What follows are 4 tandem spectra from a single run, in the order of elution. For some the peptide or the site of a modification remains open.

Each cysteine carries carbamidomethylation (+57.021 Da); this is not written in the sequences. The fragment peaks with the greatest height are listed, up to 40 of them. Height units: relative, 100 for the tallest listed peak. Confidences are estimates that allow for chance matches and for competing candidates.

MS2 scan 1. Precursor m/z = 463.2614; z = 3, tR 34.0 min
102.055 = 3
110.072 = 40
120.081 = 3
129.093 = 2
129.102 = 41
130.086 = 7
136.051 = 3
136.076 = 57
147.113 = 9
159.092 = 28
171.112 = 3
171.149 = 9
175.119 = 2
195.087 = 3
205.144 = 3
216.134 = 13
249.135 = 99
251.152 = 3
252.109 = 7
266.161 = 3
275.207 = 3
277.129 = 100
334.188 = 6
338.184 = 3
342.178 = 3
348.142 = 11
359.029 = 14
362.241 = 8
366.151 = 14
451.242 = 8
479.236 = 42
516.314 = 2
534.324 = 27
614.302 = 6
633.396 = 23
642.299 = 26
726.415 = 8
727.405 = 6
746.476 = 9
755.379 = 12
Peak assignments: y1 +K 147.113 | y2 +K 275.207 | y3 +S 362.241 | y5 +AT 534.324 | y6 +V 633.396 | y7 +L 746.476 | b2 +HN 252.109 | b3 +N 366.151 | b4 +L 479.236 | b5 +Y 642.299 | b6 +L 755.379 | y1-H2O 129.102 | y1-NH3 130.086 | y5-H2O 516.314 | b3-H2O 348.142 | a4 451.242 | a5 614.302 | internal VA 171.112 | internal SK 216.134 | internal NNL 342.178 | imm. H 110.072 | imm. Y 136.076
Match: HNNLYLVATSKK (99%)
Monoisotopic mass: 1386.7619 Da | Mass error: +0.3 ppm | Backbone bonds with an ion: 9 of 11

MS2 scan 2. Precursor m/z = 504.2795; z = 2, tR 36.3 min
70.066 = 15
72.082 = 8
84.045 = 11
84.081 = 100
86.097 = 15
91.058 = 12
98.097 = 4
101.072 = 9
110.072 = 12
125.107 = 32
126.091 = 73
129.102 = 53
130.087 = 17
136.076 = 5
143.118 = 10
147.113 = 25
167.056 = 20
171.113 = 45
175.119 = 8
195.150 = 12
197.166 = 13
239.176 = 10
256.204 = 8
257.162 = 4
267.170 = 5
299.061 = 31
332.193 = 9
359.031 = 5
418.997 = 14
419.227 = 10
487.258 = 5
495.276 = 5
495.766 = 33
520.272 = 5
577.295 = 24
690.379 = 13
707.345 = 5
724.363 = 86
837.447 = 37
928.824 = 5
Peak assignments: y1 +K 147.113 | y3 +GQ 332.193 | y4 +S 419.227 | y5 +T 520.272 | y6 +G 577.295 | y7 +F 724.363 | y8 +L 837.447 | b1 +(ac)-K 171.113 | y1-H2O 129.102 | y1-NH3 130.087 | y2-H2O 257.162 | b2-NH3 267.170 | a1 143.118 | a2 256.204 | prec-H2O++ 495.276 | prec-NH3++ 495.766 | imm. Q-NH3 84.045 | imm. K-NH3 84.081 | imm. L/I 86.097 | imm. Q 101.072
Match: (ac)-KLFGTSGQK (99%)
Monoisotopic mass: 1006.5447 Da | Mass error: -0.3 ppm | Backbone bonds with an ion: 7 of 8

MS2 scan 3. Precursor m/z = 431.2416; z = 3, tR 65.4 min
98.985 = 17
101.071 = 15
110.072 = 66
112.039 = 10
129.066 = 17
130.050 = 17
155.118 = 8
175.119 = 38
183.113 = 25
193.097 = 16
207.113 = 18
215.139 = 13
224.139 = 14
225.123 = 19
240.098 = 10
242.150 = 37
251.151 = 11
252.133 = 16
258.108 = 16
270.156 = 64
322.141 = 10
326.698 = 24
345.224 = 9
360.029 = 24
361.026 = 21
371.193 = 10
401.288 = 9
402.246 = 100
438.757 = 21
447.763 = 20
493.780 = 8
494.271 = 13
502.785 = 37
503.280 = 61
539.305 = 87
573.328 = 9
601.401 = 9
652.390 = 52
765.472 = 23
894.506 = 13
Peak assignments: y1 +R 175.119 | y3 +AV 345.224 | y4 +G 402.246 | y5 +H 539.305 | y5++ 270.156 | y6 +L 652.390 | y6++ 326.698 | y7 +I 765.472 | y8++ +E 447.763 | y8-H2O++ 438.757 | y9-H2O++ 502.785 | y9-NH3++ 503.280 | b2-H2O 252.133 | a1 129.066 | a2 242.150 | internal QE-H2O 240.098 | internal LH 251.151 | internal QE 258.108 | internal LQE 371.193 | imm. Q 101.071 | imm. H 110.072
Match: (ac)-NLQEILHGAVR (99%)
Monoisotopic mass: 1290.7044 Da | Mass error: -1.1 ppm | Backbone bonds with an ion: 7 of 10

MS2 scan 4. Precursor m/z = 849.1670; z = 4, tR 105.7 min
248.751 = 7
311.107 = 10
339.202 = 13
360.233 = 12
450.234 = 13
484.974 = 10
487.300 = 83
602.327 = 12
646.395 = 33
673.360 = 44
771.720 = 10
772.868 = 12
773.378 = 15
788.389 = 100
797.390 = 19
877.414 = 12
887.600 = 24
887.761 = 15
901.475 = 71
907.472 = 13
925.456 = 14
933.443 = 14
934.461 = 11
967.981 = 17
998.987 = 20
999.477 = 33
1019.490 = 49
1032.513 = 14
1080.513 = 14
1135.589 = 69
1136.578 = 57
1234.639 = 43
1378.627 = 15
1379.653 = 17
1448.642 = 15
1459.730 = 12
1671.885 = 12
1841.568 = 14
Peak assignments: y4 487.300 | y5 +D 602.327 | y6 +A 673.360 | y7 +D 788.389 | y8 +I 901.475 | y9 +M 1032.513 | y11 +CW 1378.627 | y15++ 925.456 | y16++ +M(ox) 998.987 | y17++ +Y 1080.513 | b3 +LPQ 339.202 | b6 +PPI 646.395 | b8 +CT 907.472 | b10 +ID 1135.589 | b11 +V 1234.639 | internal YM(ox) 311.107
Match: LPQPPICTIDVYM(ox)IMVKCWMIDADSRPK (65%); or LPQPPICTIDVYMIM(ox)VKCWMIDADSRPK (30%)
Same sequence; the site is what is uncertain.

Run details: Taxon: Homo sapiens. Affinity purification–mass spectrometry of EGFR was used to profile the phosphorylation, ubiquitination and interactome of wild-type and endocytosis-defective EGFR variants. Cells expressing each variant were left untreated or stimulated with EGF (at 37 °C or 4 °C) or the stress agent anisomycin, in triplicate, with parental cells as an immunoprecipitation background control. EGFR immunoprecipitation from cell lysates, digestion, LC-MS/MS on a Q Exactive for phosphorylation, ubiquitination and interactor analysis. Experimental condition: material: cells; genotype: wild type EGFR; extract: EGFR immunoprecipitate; method: AP-MS, Q Exactive. The proteins had been digested by trypsin. Peptides were fragmented with HCD.